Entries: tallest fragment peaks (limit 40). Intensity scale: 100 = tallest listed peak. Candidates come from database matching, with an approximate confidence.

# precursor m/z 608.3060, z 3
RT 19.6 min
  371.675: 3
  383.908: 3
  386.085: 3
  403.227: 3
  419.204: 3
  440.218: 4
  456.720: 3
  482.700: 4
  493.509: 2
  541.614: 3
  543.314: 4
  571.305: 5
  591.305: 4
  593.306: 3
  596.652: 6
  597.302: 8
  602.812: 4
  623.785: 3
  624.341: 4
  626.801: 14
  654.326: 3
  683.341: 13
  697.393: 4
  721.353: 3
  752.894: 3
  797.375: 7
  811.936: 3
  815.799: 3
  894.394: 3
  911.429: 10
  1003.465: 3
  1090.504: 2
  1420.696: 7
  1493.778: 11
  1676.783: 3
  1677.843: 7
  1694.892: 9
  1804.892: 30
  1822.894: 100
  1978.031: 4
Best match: EAEKLGQGVNHAADQAGK (fairly confident, 90%)
Modified residues: none; Molecular formula: C75H123N25O28; Theoretical neutral mass: 1821.8969 Da; Precursor mass error: -0.4 ppm; Cleavages seen: 7 of 17; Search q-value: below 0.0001; From protein: Suprabasin (SBSN, Q6UWP8); Protein positions: 490-507; Taxon: Homo sapiens; Observed mass: 1821.896 Da; Residues the ladder does not order: E1-E3, G6-V9, H11-D14, Q15-G17
Ions assigned:
403.23 → y4
440.22 → b4-H2O
543.31 → a5
571.31 → b5
626.80 → y13^2
683.34 → y14^2
797.38 → y8
894.39 → y9-NH3
911.43 → y9
1493.78 → y15
1676.78 → b17
1822.89 → precursor

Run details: Derived from Homo sapiens. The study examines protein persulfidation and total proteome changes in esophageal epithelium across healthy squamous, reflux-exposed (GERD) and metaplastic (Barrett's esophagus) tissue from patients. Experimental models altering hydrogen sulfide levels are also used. Conditions of this sample: material: esophageal biopsy. Enzyme: trypsin. Instrument for these spectra: timsTOF Pro 2.